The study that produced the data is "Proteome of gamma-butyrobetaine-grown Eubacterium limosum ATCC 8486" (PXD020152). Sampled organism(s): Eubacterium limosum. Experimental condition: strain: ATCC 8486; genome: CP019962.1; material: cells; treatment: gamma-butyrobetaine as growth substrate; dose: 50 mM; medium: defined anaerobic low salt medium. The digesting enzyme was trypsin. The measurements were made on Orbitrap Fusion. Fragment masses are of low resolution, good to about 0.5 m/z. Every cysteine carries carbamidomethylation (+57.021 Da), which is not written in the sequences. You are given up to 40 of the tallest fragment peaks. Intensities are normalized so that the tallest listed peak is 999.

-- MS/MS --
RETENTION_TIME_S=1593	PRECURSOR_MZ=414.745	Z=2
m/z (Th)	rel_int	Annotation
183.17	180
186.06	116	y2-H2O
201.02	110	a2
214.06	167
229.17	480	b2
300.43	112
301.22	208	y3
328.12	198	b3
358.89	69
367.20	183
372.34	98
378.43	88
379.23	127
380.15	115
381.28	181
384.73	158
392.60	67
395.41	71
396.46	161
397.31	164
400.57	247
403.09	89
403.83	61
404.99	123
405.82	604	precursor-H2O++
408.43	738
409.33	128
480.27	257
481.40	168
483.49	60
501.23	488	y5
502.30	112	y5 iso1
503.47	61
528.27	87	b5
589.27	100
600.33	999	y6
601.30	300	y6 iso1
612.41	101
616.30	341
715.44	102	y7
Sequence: LDVSLPGK [secure]
Calculated mass: 827.4753 Da
Matched intensity: 46%
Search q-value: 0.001
Organism: Eubacterium limosum
Stretches of unproven order: S4-L5, P6-K8